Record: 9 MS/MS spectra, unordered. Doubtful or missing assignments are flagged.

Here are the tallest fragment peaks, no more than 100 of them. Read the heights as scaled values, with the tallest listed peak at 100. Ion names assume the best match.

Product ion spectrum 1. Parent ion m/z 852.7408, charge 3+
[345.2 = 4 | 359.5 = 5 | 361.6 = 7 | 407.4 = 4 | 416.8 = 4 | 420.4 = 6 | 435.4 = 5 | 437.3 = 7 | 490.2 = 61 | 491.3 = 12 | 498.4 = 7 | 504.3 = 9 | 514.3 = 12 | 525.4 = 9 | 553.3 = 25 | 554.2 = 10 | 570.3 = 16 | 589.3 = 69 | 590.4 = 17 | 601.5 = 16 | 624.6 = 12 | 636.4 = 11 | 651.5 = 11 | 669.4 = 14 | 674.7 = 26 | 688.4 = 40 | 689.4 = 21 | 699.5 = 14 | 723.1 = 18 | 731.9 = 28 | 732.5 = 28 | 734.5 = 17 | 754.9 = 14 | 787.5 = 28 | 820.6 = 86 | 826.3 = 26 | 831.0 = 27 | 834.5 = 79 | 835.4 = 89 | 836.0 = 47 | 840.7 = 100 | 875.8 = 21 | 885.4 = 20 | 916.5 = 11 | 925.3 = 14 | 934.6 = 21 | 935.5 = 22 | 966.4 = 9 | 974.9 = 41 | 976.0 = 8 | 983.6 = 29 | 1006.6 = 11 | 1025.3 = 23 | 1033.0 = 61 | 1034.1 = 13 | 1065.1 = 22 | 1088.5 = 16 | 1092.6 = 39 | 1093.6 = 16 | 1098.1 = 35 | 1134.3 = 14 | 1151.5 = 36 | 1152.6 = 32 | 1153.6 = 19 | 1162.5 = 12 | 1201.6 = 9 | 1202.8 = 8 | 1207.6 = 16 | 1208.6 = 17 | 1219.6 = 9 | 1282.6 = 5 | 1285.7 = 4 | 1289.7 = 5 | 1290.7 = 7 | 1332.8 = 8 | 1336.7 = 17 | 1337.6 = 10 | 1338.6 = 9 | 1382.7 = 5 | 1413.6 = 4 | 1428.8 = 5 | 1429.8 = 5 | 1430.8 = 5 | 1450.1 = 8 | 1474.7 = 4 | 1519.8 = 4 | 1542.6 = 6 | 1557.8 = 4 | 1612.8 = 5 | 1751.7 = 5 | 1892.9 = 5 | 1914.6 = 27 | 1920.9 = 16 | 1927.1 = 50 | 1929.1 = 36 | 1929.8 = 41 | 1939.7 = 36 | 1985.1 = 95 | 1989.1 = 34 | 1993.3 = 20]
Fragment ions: 490.2 -> y(4); 491.3 -> y(4) M+1; 514.3 -> b(5); 553.3 -> b(11)++; 589.3 -> y(5); 590.4 -> y(5) M+1; 674.7 -> b(13)++; 688.4 -> y(6); 689.4 -> y(6) M+1; 731.9 -> b(14)++; 787.5 -> y(7); 835.4 -> y(15)++; 885.4 -> b(9) or y(16)++; 916.5 -> y(8)-H2O; 974.9 -> b(19)-H2O++ or b(19)-NH3++; 983.6 -> b(19)++; 1033.0 -> b(20)++; 1088.5 -> b(11)-NH3 or b(21)-H2O++; 1092.6 -> y(10); 1093.6 -> y(10) M+1; 1162.5 -> b(22)++; 1201.6 -> b(12)-NH3; 1202.8 -> b(12)-NH3 M+1; 1207.6 -> y(11); 1336.7 -> y(12); 1337.6 -> y(12) M+1; 1519.8 -> b(15); 1612.8 -> y(14)
Likeliest peptide: QGKEASQGVGYLEDGTM(ox)VVVEEGR as its M+2 isotope (98%)
Modifications: oxidation on M17
Explained intensity: 35%

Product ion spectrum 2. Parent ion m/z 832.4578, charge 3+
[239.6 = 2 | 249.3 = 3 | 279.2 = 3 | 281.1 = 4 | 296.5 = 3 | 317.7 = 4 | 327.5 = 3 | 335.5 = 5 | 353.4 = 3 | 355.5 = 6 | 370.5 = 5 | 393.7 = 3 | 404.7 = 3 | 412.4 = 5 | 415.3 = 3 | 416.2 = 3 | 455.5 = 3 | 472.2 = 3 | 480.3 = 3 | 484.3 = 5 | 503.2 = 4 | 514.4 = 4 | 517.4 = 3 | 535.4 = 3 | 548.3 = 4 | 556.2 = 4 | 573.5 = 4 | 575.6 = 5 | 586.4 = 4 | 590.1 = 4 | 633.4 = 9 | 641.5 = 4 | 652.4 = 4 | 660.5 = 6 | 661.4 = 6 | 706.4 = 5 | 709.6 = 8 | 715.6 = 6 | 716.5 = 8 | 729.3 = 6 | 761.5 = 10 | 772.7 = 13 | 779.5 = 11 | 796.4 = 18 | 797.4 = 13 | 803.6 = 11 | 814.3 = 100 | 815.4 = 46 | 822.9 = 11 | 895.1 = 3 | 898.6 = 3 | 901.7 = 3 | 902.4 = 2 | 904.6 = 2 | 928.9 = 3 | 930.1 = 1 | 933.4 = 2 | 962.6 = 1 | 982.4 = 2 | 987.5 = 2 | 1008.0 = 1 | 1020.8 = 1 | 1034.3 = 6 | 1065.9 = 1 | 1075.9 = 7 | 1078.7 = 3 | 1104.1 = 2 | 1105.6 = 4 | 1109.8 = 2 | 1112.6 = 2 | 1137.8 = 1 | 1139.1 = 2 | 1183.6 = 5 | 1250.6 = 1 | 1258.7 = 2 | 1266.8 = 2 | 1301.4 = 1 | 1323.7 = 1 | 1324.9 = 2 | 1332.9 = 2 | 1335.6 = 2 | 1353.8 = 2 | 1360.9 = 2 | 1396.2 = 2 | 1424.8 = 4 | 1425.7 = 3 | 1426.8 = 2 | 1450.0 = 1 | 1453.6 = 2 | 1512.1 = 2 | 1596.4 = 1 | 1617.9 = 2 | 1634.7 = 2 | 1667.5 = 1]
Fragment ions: no ion series assigned
Likeliest peptide: no peptide assigned

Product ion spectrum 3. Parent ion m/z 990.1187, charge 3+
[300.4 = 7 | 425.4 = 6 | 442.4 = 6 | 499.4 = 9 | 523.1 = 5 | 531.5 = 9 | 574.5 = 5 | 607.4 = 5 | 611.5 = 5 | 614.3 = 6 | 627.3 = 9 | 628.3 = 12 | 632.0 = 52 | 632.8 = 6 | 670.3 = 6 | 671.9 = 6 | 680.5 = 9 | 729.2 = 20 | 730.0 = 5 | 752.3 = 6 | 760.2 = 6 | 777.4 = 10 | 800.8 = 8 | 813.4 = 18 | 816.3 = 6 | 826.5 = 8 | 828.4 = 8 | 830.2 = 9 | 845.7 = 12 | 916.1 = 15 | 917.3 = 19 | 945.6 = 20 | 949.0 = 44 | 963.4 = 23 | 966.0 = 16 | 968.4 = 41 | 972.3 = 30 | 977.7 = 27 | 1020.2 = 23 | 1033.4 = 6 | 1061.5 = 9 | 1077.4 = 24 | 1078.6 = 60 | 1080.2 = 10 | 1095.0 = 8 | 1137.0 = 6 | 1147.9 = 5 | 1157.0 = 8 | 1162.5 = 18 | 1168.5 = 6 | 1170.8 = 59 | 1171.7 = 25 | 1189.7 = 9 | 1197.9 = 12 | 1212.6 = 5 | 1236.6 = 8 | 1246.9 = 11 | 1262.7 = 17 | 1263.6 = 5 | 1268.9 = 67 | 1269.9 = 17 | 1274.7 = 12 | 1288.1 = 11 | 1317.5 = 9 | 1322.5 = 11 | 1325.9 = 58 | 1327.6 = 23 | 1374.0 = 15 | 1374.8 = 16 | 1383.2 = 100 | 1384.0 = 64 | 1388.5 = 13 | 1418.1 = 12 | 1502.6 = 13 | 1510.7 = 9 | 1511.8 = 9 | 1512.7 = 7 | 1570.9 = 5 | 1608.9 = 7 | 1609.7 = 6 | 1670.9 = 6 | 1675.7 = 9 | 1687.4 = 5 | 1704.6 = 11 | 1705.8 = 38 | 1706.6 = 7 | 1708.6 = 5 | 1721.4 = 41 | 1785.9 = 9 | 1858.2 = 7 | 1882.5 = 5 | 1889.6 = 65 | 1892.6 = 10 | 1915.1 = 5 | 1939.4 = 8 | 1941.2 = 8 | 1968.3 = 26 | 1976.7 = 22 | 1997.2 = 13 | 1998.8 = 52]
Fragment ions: 531.5 -> b(10)++; 627.3 -> y(6); 632.0 -> b(12)++; 680.5 -> b(13)++ or b(20)+++; 729.2 -> b(14)++; 777.4 -> b(15)++; 813.4 -> y(8); 1020.2 -> b(20)++; 1061.5 -> b(10); 1077.4 -> b(21)++; 1095.0 -> y(22)-H2O++; 1170.8 -> b(23)++; 1262.7 -> b(12); 1263.6 -> b(12) M+1; 1268.9 -> b(25)++; 1325.9 -> b(26)++; 1510.7 -> y(15); 1511.8 -> y(15) M+1; 1704.6 -> y(17)
Likeliest peptide: FLKGEKGEGDSNPPPPSGEDN(deam)GEPVNNPS as its M+2 isotope (55%); else FLKGEKGEGDSN(deam)PPPPSGEDNGEPVNNPS as its M+2 isotope (10%)

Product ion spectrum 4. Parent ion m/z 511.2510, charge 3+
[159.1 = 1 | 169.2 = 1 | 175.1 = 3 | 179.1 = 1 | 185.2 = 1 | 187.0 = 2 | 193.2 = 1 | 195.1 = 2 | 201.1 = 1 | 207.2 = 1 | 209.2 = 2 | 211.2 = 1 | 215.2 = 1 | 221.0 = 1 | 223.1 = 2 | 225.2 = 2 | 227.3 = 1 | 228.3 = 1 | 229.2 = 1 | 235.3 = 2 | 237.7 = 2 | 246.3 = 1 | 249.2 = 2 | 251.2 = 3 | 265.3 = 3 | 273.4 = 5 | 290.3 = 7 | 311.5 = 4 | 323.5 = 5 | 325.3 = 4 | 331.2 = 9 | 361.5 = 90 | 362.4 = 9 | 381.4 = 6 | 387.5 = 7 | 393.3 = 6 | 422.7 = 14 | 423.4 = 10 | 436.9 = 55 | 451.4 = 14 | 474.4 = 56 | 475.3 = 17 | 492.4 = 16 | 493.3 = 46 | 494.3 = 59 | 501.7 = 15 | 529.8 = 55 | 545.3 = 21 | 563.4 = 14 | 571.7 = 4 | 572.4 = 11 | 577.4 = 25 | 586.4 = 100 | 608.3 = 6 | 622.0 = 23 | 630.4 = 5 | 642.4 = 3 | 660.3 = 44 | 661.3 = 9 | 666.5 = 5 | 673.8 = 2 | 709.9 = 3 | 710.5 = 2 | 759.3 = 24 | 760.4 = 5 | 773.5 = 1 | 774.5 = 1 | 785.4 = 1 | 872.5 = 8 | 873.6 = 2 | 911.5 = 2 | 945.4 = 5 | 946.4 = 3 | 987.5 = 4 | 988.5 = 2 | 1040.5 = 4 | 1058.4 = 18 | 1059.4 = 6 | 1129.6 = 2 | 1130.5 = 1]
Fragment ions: 175.1 -> y(1); 225.2 -> b(2); 237.7 -> y(4)++; 251.2 -> b(4)++; 290.3 -> y(2); 331.2 -> y(6)++; 361.5 -> y(3); 362.4 -> y(3) M+1; 387.5 -> y(7)++; 436.9 -> b(7)++; 474.4 -> y(4); 475.3 -> y(4) M+1; 494.3 -> b(8)++; 529.8 -> b(9)++; 545.3 -> y(5); 577.4 -> b(10)-H2O++; 586.4 -> b(10)++; 622.0 -> b(11)++; 630.4 -> b(5); 642.4 -> y(6)-H2O; 660.3 -> y(6); 661.3 -> y(6) M+1; 759.3 -> b(6); 760.4 -> b(6) M+1; 872.5 -> b(7); 873.6 -> b(7) M+1; 987.5 -> b(8); 988.5 -> b(8) M+1; 1040.5 -> b(9)-H2O; 1058.4 -> b(9); 1059.4 -> b(9) M+1
Likeliest peptide: SHYLEEIDALADR (99%)
Modifications: none
Error: -0.2 ppm
Explained intensity: 74%

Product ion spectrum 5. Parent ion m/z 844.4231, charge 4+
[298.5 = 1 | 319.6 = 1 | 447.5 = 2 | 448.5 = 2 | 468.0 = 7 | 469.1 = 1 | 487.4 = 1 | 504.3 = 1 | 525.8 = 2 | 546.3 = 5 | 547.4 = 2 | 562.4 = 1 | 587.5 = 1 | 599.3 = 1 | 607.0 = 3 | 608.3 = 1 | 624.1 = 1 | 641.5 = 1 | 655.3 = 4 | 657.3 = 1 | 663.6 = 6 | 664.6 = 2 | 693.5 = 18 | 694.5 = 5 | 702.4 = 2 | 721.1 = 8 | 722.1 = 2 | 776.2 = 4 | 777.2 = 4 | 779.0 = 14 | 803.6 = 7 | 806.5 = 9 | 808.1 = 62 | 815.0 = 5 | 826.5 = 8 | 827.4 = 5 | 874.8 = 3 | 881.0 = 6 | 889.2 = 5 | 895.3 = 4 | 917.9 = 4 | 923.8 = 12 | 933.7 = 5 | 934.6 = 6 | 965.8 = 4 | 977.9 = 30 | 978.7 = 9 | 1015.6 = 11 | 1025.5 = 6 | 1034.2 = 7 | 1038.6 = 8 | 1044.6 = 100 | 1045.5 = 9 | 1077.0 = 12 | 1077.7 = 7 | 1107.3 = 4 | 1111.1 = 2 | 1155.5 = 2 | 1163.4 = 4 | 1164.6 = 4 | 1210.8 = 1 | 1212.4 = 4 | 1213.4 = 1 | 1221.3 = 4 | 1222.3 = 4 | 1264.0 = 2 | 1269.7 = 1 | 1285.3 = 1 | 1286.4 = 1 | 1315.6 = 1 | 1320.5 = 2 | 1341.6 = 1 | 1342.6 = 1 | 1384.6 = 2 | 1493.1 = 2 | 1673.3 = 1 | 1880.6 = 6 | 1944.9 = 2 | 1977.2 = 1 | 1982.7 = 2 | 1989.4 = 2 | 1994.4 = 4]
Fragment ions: 468.0 -> y(8)++; 546.3 -> y(5); 547.4 -> y(5) M+1; 607.0 -> y(10)++; 663.6 -> y(11)++; 693.5 -> y(6); 694.5 -> y(6) M+1; 721.1 -> y(12)++; 776.2 -> y(18)+++; 806.5 -> y(7); 808.1 -> y(19)-H2O+++; 933.7 -> y(15)++; 934.6 -> y(8); 977.9 -> y(23)+++; 1015.6 -> y(24)+++; 1025.5 -> b(16)++; 1038.6 -> y(25)-H2O+++ or b(25)+++; 1044.6 -> y(25)+++; 1077.0 -> y(26)+++; 1221.3 -> b(19)++
Likeliest peptide: FPSLYQLSLNKW(diox)YFDDLYDKLFVQGSR (80%)

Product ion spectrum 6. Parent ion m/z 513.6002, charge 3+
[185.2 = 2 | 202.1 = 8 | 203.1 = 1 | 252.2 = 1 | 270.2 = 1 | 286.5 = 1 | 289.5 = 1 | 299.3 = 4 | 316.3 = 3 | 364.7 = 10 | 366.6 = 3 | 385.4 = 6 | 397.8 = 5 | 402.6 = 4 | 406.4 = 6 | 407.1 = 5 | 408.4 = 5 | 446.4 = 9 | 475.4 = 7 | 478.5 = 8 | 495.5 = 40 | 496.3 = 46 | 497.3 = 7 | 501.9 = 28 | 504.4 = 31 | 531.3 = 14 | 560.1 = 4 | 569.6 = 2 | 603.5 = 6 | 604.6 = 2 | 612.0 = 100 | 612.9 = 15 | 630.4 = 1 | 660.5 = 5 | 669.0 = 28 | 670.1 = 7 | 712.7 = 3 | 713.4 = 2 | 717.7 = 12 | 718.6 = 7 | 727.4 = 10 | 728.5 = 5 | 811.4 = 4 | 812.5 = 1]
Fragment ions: 202.1 -> b(2); 406.4 -> b(7)++; 446.4 -> y(11)+++ or b(8)-NH3++; 495.5 -> b(9)-H2O++; 504.4 -> b(9)++; 531.3 -> y(4); 612.0 -> y(10)++; 669.0 -> y(11)++; 727.4 -> y(6); 728.5 -> y(6) M+1; 811.4 -> b(7); 812.5 -> b(7) M+1
Likeliest peptide: NSNPNRQPVELNR as its M+1 isotope (99%)
Modifications: none
Explained intensity: 54%

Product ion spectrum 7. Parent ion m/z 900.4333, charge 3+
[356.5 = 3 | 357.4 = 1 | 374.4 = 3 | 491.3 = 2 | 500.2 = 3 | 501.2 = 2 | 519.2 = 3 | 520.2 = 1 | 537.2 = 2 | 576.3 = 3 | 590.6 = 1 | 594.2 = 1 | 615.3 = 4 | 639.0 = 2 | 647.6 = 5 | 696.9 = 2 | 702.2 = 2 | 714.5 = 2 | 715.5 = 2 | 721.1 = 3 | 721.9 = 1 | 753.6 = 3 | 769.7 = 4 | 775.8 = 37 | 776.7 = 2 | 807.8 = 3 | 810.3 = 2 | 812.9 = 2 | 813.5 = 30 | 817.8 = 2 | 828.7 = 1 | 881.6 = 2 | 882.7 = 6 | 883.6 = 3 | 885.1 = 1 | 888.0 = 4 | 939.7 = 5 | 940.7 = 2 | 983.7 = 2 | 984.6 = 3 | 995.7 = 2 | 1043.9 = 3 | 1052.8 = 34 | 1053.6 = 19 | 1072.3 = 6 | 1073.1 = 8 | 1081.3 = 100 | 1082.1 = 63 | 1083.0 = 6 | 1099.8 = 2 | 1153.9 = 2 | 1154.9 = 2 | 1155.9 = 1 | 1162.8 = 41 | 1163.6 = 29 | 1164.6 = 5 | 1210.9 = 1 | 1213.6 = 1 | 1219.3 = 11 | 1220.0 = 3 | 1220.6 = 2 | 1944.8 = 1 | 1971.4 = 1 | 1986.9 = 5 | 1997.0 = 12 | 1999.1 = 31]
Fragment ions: 374.4 -> b(3); 500.2 -> y(4); 519.2 -> b(4)-H2O; 520.2 -> b(4)-H2O M+1; 537.2 -> b(4); 576.3 -> b(5)-H2O; 594.2 -> b(5); 615.3 -> y(5); 647.6 -> y(11)++; 696.9 -> y(12)++; 702.2 -> y(18)+++; 714.5 -> y(6); 721.1 -> y(19)+++; 753.6 -> y(13)++; 775.8 -> y(20)+++; 813.5 -> y(21)+++; 817.8 -> y(14)++; 882.7 -> y(15)++; 939.7 -> y(16)++; 1052.8 -> y(18)++; 1081.3 -> y(19)++; 1099.8 -> b(19)++; 1162.8 -> y(20)++; 1219.3 -> y(21)++
Likeliest peptide: EMLYGPENEELVNHTNLVDVEPR as its M+2 isotope (98%)
Modifications: none
Explained intensity: 55%

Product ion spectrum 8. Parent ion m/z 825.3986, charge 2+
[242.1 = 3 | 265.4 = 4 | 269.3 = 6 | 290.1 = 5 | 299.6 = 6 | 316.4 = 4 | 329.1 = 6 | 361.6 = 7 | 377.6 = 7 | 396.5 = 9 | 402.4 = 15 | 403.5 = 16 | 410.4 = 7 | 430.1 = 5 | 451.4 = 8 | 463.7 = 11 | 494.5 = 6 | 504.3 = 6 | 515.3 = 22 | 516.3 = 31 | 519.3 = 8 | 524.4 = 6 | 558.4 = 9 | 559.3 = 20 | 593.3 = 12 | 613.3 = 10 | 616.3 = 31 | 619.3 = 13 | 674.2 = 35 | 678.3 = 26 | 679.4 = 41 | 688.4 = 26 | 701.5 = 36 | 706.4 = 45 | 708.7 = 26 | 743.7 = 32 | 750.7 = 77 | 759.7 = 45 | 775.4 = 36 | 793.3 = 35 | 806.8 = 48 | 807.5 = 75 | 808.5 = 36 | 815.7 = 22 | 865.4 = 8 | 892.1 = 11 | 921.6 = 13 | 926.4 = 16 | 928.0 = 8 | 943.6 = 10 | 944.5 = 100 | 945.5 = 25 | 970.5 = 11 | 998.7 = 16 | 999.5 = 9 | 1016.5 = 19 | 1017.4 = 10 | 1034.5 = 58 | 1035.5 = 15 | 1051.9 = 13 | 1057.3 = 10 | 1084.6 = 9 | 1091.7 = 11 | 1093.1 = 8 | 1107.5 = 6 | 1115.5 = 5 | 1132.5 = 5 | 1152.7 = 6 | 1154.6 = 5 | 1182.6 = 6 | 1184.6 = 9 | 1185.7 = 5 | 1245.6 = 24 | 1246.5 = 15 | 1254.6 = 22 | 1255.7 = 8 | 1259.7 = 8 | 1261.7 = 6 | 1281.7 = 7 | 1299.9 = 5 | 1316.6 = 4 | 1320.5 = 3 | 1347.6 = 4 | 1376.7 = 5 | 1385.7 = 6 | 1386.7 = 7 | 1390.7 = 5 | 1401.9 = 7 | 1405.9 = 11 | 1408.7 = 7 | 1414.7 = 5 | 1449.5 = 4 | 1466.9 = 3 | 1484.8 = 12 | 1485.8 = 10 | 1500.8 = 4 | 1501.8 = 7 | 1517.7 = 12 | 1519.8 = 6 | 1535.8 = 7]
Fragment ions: 242.1 -> b(3); 559.3 -> y(4); 593.3 -> b(6); 616.3 -> y(5); 678.3 -> a(7); 688.4 -> b(7)-H2O; 706.4 -> b(7); 775.4 -> b(8)-H2O; 793.3 -> b(8); 921.6 -> b(9); 926.4 -> y(8)-H2O; 944.5 -> y(8); 945.5 -> y(8) M+1; 1016.5 -> b(10)-H2O; 1017.4 -> b(10)-H2O M+1; 1034.5 -> b(10); 1035.5 -> b(10) M+1; 1091.7 -> b(11); 1245.6 -> y(11); 1246.5 -> y(11) M+1; 1254.6 -> b(12); 1255.7 -> b(12) M+1; 1390.7 -> y(12)-H2O; 1408.7 -> y(12); 1500.8 -> b(14)
Likeliest peptide: GLAYSTISQLGYM(ox)VM (99%)
Modifications: oxidation on M13
Error: -0.9 ppm
Explained intensity: 37%

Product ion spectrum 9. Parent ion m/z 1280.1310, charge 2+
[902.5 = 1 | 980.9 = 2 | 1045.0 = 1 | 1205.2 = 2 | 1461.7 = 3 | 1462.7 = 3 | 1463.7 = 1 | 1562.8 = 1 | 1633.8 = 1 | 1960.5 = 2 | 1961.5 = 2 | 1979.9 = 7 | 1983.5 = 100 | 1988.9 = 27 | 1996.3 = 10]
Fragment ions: 902.5 -> y(8); 980.9 -> y(20)++; 1461.7 -> y(14); 1462.7 -> y(14) M+1; 1562.8 -> y(15)
Likeliest peptide: DGIAIEPASAATPSSNSSPEKLESSL as its M+1 isotope (60%)

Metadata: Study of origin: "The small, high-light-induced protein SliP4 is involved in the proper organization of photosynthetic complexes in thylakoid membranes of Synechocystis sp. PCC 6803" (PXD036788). Sample source (organism): Synechocystis sp. PCC 6803. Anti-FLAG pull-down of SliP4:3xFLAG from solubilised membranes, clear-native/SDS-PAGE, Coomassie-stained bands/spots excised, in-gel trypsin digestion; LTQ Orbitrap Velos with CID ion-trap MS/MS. The protease used was trypsin. Spectra were acquired on LTQ Orbitrap Velos. Expect fragment mass errors of up to 0.5 m/z.